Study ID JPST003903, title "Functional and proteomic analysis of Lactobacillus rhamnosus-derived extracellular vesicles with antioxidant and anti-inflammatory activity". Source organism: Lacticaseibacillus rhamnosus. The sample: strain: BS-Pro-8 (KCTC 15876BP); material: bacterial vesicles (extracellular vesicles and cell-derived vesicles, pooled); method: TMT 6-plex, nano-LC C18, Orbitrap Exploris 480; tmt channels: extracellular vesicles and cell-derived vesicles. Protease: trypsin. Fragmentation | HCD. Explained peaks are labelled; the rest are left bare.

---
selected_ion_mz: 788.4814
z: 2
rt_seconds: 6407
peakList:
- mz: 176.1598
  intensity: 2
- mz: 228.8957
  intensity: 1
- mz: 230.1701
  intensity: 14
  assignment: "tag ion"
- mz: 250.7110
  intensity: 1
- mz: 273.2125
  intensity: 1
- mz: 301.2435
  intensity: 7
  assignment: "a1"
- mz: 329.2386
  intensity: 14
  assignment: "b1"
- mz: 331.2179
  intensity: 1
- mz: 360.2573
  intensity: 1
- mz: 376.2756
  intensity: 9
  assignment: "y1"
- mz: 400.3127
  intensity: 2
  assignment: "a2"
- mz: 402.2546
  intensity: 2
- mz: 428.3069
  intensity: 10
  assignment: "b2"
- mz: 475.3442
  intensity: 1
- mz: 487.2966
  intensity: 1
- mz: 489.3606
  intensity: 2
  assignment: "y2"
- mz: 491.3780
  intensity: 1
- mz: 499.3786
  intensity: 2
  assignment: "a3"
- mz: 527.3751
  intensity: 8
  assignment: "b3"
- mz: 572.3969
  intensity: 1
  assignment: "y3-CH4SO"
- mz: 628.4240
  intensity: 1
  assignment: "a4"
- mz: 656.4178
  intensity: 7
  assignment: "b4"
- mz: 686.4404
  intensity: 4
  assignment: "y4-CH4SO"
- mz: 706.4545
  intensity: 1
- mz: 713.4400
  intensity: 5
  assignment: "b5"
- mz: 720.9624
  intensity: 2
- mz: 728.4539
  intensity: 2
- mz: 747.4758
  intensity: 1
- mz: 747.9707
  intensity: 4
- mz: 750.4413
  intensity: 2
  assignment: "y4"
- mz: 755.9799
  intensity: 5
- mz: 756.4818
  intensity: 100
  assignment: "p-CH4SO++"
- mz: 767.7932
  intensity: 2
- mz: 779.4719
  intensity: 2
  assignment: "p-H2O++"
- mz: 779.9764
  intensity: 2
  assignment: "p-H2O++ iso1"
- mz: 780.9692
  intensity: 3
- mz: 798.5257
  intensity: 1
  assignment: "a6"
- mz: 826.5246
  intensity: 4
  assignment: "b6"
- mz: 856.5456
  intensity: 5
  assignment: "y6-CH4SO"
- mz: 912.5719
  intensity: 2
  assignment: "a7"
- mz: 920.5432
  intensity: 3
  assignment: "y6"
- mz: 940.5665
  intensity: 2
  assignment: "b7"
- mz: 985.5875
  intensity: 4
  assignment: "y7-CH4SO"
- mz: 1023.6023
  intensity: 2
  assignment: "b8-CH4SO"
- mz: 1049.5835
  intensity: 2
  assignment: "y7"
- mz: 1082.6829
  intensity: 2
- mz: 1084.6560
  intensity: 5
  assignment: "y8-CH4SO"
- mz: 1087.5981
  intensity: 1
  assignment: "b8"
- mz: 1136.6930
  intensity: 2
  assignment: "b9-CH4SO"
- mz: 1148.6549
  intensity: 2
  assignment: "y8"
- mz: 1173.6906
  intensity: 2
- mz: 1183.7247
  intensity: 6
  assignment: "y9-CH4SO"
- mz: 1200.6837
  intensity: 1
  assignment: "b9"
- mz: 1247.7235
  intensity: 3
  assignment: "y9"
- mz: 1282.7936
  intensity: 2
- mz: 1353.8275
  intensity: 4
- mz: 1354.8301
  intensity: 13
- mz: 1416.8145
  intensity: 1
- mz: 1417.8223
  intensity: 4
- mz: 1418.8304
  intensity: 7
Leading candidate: [+229.1629]-VVVEGINM[+15.9949]IK[+229.1629]
Confidence: 99%
Error: +0.7 ppm
Bonds covered: 9 of 9
Taxon: Lacticaseibacillus rhamnosus
Neutral mass: 1574.948 Da